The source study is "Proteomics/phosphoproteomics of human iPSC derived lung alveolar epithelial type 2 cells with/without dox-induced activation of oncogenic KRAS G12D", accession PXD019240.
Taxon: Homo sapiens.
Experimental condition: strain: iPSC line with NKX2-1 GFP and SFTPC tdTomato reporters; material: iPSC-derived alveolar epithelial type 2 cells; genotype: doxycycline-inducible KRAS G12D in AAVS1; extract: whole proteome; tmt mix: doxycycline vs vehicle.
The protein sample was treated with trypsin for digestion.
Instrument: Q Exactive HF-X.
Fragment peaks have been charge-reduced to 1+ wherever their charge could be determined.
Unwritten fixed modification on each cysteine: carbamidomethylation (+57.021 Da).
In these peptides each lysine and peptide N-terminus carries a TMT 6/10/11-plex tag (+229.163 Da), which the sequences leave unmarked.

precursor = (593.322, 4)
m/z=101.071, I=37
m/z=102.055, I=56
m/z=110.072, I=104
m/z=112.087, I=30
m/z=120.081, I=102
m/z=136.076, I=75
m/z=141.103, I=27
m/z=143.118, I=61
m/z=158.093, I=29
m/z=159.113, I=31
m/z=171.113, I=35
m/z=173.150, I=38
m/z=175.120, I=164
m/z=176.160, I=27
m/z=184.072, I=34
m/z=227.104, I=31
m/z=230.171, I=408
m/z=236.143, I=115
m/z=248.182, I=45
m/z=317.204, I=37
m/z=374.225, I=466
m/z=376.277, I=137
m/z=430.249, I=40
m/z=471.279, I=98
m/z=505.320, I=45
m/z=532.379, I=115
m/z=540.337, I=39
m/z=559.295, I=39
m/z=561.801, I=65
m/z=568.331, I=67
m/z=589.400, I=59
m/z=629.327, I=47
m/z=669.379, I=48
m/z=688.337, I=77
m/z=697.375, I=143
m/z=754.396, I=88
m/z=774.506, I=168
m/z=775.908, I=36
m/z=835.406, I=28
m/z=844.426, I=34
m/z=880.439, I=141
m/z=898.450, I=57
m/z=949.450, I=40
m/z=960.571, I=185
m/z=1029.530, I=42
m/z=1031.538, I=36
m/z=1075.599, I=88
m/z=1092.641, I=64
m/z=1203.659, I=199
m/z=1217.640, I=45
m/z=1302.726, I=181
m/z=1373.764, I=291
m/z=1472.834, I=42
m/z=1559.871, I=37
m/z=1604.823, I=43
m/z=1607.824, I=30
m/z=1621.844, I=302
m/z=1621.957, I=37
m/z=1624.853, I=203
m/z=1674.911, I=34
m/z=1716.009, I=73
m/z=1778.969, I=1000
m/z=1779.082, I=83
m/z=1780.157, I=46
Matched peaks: 101.071 -> immonium Q; 102.055 -> immonium E; 112.087 -> immonium R-NH3; 158.093 -> y1-NH3; 175.120 -> y1; 230.171 -> cleaved tag; 317.204 -> b1; 374.225 -> b2; 471.279 -> b3; 532.379 -> y2; 540.337 -> a4; 568.331 -> b4; 669.379 -> a5; 697.375 -> b5; 754.396 -> b6; 774.506 -> y4; 880.439 -> b8-H2O; 898.450 -> b8; 960.571 -> y6; 1075.599 -> y7; 1203.659 -> y8; 1302.726 -> y9; 1373.764 -> y10; 1472.834 -> y11; 1559.871 -> y12
Top hit: SGPPEGGSVAVQDADIEKR
ID confidence: near certain, 99%
PTMs: only the fixed ones
Molecular formula: C95[13C]8H170N26[15N]2O35
Calculated mass: 2369.2592 Da
Bonds covered: 16 of 18
Protein: Transcription factor 20 (TCF20, Q9UGU0)
Residues: 1390-1408
Organism: Homo sapiens
Order not fixed by the main ion series: A14-D15, I16-E17